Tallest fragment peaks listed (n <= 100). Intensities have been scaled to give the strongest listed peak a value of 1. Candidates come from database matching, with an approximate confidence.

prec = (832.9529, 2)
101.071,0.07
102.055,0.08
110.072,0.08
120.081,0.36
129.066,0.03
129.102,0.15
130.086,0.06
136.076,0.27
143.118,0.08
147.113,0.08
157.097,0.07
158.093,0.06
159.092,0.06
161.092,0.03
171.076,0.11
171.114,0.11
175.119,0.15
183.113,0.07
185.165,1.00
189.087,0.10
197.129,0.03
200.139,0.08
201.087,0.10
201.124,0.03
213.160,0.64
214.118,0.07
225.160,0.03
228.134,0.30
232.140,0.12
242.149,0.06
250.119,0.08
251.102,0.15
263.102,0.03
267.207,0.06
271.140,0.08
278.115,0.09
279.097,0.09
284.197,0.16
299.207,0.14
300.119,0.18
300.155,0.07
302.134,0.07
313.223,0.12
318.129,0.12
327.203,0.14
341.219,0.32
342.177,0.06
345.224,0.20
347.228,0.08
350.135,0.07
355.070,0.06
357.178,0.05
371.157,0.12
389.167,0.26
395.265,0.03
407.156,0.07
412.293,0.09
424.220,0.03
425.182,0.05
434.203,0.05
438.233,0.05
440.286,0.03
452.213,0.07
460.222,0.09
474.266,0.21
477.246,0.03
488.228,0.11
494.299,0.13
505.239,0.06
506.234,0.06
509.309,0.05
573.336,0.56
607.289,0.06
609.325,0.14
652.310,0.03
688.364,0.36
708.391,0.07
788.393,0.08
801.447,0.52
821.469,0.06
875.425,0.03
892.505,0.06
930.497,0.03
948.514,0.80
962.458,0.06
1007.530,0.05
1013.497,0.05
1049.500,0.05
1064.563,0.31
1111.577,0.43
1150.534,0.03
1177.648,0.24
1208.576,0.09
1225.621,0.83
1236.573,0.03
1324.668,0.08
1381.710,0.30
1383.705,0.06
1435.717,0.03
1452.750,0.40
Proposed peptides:
1. IVAGVNYFLDVELGR (prob. 99%)
Modified residues: none; Formula: C77H121N19O22; Theoretical neutral mass: 1663.8934 Da; Matched intensity: 67%; Cleavages seen: 13 of 14; From protein: Cystatin-C (CST3, P01034); Protein positions: 82-96; Taxon: Homo sapiens; Precursor neutral mass: 1663.891 Da; Order not shown by the fragments: I1-V2
Explained peaks:
101.071 → internal AG-CO
102.055 → immonium E
120.081 → immonium F
129.066 → internal AG
129.102 → internal GV-CO
136.076 → immonium Y
143.118 → internal VA-CO
157.097 → internal GV
158.093 → y(1)-NH3
171.114 → internal VA
175.119 → y(1)
185.165 → a(2)
213.160 → b(2)
214.118 → internal VN
228.134 → internal VAG
232.140 → y(2)
250.119 → internal NY-CO
271.140 → internal GVN
278.115 → internal NY
284.197 → b(3)
300.155 → internal ELG
313.223 → a(4)
327.203 → internal VAGV
341.219 → b(4)
342.177 → internal AGVN
345.224 → y(3)
412.293 → a(5)
424.220 → internal YFL
425.182 → internal NYF
434.203 → internal GVNY
440.286 → b(5)
474.266 → y(4)
573.336 → y(5)
688.364 → y(6)
801.447 → y(7)
930.497 → y(8)-H2O
948.514 → y(8)
1111.577 → y(9)
1225.621 → y(10)
1381.710 → y(12)
1435.717 → y(13)-NH3
1452.750 → y(13)

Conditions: Biological source: Homo sapiens. Ion dissociation was performed by HCD.